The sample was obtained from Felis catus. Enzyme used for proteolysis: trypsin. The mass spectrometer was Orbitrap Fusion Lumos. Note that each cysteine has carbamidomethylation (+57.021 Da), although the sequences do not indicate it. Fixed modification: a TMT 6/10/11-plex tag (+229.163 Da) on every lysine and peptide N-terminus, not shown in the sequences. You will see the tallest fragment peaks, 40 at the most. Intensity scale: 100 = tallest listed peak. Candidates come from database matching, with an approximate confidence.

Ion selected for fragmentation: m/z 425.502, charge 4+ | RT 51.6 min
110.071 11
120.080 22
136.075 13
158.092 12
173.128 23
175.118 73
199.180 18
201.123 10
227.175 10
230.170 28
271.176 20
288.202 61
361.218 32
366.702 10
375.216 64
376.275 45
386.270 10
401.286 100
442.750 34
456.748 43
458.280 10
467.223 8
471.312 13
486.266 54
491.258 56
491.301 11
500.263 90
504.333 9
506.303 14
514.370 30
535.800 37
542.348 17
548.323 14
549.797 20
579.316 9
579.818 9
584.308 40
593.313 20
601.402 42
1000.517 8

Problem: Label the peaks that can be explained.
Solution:
- 110.071: imm(H)
- 136.075: imm(Y)
- 158.092: y1-17
- 173.128: int(SL-28)
- 175.118: y1
- 199.180: int(LL-28)
- 201.123: int(SL)
- 227.175: int(LL)
- 230.170: tag ion
- 271.176: y2-17
- 288.202: y2
- 366.702: b4-17^2+
- 375.216: b4^2+
- 386.270: b1
- 401.286: y3
- 456.748: b5^2+
- 491.258: b6-18^2+
- 500.263: b6^2+
- 506.303: b2-17
- 514.370: y4
- 549.797: b7^2+
- 584.308: b8-18^2+
- 593.313: b8^2+
- 601.402: y5

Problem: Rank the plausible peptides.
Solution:
#1 RHPEYSVSLLLR (0.99)

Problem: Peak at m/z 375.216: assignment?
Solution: mz=375.216; ion=b4^2+; description=the first 4 residues (RHPE), charge 2+

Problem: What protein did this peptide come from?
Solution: Albumin (ALB, P49064), residues 361 to 372.